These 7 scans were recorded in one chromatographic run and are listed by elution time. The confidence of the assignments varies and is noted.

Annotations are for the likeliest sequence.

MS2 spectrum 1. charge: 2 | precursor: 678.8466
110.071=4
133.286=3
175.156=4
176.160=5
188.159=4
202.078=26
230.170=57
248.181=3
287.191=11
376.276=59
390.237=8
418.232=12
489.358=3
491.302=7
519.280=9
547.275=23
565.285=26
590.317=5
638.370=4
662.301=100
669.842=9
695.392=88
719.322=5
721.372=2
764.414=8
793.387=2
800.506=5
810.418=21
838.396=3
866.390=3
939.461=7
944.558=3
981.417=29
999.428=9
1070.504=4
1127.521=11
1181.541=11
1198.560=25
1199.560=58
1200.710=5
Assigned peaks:
- 376.276: y1
- 491.302: y2
- 638.370: y3
- 695.392: y4
- 810.418: y5
- 939.461: y6
- 1070.504: y7
- 287.191: b1
- 418.232: b2
- 547.275: b3
- 662.301: b4
- 719.322: b5
- 866.390: b6
- 981.417: b7
- 793.387: y5-NH3
- 390.237: a2
- 519.280: a3
- 838.396: a6
- 669.842: precursor-H2O^2
- 230.170: cleaved tag
Putative peptide: [TMT6plex]-GMEN[Deamidated]GFDK[TMT6plex] 99%
Order not shown by the fragments: none

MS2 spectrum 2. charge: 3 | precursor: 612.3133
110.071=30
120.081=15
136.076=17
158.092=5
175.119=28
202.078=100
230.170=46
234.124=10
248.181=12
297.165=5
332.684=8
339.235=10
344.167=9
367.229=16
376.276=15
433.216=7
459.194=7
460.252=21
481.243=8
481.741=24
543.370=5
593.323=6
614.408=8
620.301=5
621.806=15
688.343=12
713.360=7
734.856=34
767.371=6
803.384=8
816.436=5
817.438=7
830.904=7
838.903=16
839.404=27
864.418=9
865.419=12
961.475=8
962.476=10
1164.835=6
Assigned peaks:
- 175.119: y1
- 460.252: y4
- 621.806: y11^2
- 734.856: y13^2
- 367.229: b1
- 593.323: b3
- 297.165: b3^2
- 332.684: b4^2
- 688.343: b10^2
- 830.904: b13^2
- 158.092: y1-NH3
- 339.235: a1
- 110.071: immonium H
- 136.076: immonium Y
- 230.170: cleaved tag
Putative peptide: [TMT6plex]-HPEALLYGQDVGER with a sodium ion in place of a proton (+21.982 Da); the site is not settled 40%

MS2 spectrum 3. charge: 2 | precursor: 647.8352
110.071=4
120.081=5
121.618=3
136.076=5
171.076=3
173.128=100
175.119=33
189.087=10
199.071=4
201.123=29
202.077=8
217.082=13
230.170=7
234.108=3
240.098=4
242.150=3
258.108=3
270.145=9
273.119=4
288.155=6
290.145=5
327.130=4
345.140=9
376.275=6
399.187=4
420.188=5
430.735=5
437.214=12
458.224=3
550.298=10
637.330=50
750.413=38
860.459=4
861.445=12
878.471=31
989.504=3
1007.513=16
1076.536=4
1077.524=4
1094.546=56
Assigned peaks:
- 175.119: y1
- 290.145: y2
- 437.214: y3
- 550.298: y4
- 637.330: y5
- 750.413: y6
- 878.471: y7
- 1007.513: y8
- 1094.546: y9
- 201.123: b2
- 288.155: b3
- 273.119: y2-NH3
- 420.188: y3-NH3
- 860.459: y7-H2O
- 861.445: y7-NH3
- 430.735: y7-H2O^2
- 989.504: y8-H2O
- 1076.536: y9-H2O
- 1077.524: y9-NH3
- 270.145: b3-H2O
- 399.187: b4-H2O
- 173.128: a2
- 189.087: int SE-CO
- 199.071: int SE-H2O
- 217.082: int SE
- 240.098: int EQ-H2O
- 242.150: int QL
- 258.108: int EQ
- 327.130: int SEQ-H2O
- 345.140: int SEQ
- 458.224: int LSEQ
- 120.081: immonium F
Putative peptide: SLSEQLSLFDR 99%
Order not shown by the fragments: S1-L2

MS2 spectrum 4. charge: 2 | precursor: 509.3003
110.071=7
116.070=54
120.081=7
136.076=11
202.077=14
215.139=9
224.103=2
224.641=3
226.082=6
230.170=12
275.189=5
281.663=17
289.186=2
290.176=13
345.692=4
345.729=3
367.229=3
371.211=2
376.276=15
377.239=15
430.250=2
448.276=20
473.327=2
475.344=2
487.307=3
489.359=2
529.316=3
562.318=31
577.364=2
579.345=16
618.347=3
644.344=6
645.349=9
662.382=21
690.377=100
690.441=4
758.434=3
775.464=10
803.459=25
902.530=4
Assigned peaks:
- 116.070: y1
- 215.139: y2
- 377.239: b1
- 448.276: b2
- 562.318: b3
- 690.377: b4
- 803.459: b5
- 902.530: b6
- 662.382: a4
- 775.464: a5
- 120.081: immonium F
- 230.170: cleaved tag
Putative peptide: [TMT6plex]-FANQIVP 99%
Order not shown by the fragments: none

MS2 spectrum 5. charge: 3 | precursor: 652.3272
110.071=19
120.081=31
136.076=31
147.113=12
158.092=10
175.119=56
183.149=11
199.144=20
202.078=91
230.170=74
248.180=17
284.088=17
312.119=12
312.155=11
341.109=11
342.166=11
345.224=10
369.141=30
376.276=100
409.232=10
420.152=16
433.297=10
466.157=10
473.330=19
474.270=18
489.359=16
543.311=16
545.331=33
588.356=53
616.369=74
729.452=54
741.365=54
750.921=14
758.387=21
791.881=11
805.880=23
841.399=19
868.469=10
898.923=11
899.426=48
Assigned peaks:
- 175.119: y1
- 345.224: y3
- 474.270: y4
- 758.387: b5
- 158.092: y1-NH3
- 230.170: cleaved tag
Putative peptide: [TMT6plex]-EDAVNVVGMLSDEAVR with a sodium ion in place of a proton (+21.982 Da) (unlocalised) 40%

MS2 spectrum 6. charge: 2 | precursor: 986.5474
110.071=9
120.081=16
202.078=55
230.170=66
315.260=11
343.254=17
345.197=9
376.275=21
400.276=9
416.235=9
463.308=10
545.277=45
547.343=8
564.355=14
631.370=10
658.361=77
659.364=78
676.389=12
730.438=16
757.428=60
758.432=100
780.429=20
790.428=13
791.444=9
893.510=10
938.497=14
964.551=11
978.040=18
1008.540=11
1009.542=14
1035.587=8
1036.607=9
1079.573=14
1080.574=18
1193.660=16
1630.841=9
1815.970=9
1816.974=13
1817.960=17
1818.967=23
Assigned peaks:
- 376.275: y1
- 463.308: y2
- 564.355: y3
- 780.429: y5
- 893.510: y6
- 964.551: y7
- 1035.587: y8
- 343.254: b1
- 400.276: b2
- 547.343: b3
- 676.389: b4
- 790.428: b5
- 1008.540: b7
- 1079.573: b8
- 315.260: a1
- 120.081: immonium F
- 230.170: cleaved tag
- 1009.542: b7 13C
- 1080.574: b8 13C
Putative peptide: [TMT6plex]-LGFENFAAISETSK[TMT6plex] 99%
Order not shown by the fragments: S10-E11

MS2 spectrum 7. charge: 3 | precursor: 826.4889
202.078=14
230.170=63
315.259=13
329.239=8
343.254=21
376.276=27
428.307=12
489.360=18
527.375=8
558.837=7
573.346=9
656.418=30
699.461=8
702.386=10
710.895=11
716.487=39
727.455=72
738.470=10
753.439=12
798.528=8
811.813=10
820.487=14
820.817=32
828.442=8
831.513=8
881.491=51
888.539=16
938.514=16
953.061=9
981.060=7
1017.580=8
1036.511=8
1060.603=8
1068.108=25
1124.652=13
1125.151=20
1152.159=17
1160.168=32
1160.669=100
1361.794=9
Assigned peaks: -
Putative peptide: unknown

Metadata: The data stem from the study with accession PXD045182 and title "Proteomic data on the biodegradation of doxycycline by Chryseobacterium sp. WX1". The origin of the sample is Chryseobacterium sp. P567. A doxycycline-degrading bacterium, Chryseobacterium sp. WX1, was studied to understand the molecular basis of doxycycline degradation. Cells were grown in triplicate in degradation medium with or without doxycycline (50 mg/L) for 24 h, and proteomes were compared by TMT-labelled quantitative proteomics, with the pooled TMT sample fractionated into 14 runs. Sample conditions: strain: WX1; material: cells; time: 24 h; medium: doxycycline degradation medium. Protein cleavage by trypsin. Data were collected with HCD fragmentation on Orbitrap Exploris 480.